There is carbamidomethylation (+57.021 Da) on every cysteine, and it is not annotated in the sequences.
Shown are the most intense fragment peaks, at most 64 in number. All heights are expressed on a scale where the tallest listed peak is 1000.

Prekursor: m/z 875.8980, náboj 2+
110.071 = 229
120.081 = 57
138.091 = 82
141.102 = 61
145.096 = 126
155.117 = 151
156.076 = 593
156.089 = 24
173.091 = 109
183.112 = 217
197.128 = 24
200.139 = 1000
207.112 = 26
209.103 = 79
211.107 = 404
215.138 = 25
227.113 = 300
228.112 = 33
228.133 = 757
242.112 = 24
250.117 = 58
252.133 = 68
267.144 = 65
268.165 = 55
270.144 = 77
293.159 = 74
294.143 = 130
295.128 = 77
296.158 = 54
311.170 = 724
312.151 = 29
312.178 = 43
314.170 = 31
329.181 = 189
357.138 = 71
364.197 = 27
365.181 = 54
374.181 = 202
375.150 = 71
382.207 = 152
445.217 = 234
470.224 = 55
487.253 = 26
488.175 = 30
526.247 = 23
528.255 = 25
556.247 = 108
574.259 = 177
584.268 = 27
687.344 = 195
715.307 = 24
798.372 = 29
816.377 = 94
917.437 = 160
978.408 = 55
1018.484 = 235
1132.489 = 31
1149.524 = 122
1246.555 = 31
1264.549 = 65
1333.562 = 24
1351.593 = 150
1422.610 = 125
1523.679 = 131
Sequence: NLTASDMTTELEAFAH
Probability correct: 99%
Molecular formula: C74H115N19O28S
Calculated mass: 1749.7880 Da
Cleavages seen: 14 of 15
Protein: Caspase-1 (CASP1, P29466)
Order not shown by the fragments: N1-L2
Fragment ions:
y1	156.076
y2	227.113
y3	374.181
y4	445.217
y5	574.259
y6	687.344
y7	816.377
y8	917.437
y9	1018.484
y10	1149.524
y11	1264.549
y12	1351.593
y13	1422.610
y14	1523.679
b2	228.133
b3	329.181
b5	487.253
y2-H2O	209.103
y5-H2O	556.247
y7-H2O	798.372
y11-H2O	1246.555
y12-H2O	1333.562
b2-NH3	211.107
b3-H2O	311.170
b3-NH3	312.151
b4-H2O	382.207
b5-NH3	470.224
b6-H2O	584.268
b7-H2O	715.307
a2	200.139
int. TA-CO	145.096
int. TA	173.091
int. LT-H2O	197.128
int. LT	215.138
int. LEA-H2O	296.158
int. LEA	314.170
int. TASD	375.150
imm. H	110.071
imm. F	120.081

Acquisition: In terms of species, the sample is from Homo sapiens. Peptide fragmentation: HCD.